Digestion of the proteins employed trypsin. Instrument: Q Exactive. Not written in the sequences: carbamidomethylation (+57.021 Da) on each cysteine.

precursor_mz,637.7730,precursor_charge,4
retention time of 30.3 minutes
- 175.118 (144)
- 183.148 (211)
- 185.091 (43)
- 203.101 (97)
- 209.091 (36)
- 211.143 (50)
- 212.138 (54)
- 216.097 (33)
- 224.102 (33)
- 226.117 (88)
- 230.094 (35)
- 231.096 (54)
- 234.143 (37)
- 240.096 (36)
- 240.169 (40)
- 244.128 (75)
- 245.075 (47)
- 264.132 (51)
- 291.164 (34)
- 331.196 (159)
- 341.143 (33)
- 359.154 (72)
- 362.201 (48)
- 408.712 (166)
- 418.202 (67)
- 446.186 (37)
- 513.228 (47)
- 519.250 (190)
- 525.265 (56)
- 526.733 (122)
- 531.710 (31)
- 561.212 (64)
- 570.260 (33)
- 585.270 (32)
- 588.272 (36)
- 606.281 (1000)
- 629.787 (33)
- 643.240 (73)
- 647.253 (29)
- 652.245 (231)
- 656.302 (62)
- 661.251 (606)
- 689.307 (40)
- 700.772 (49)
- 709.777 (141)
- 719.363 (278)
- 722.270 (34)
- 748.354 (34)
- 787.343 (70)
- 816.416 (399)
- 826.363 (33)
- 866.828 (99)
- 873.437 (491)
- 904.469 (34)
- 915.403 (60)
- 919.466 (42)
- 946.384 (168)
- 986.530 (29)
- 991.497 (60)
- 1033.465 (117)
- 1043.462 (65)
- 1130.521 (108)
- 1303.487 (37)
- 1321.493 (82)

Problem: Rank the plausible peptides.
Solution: DKDSDKEDEDSGPPCGPISTNER
Conf.: almost certain

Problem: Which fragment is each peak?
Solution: y1 = 175.118 | y3 = 418.202 | y4 = 519.250 | y5 = 606.281 | y6 = 719.363 | y7 = 816.416 | y7++ = 408.712 | y8 = 873.437 | y9 = 1033.465 | y10 = 1130.521 | b2 = 244.128 | b3 = 359.154 | b4 = 446.186 | b5 = 561.212 | b6 = 689.307 | b9++ = 531.710 | b12 = 1321.493 | b12++ = 661.251 | b13++ = 709.777 | b16++ = 866.828 | y5-H2O = 588.272 | b2-H2O = 226.117 | b3-H2O = 341.143 | b12-H2O = 1303.487 | b12-H2O++ = 652.245 | b13-H2O++ = 700.772 | internal-PI-CO = 183.148 | internal-PI = 211.143 | internal-TN = 216.097 | internal-ED = 245.075
Probably co-isolated: TEQQMMYAGSK/2 at m/z 637.28, with b2 = 231.096 | y2 = 234.143 | y3 = 291.164 | y4 = 362.201 | y5 = 525.265 | y6 = 656.302 | y7 = 787.343 | y8 = 915.403 | y9 = 1043.462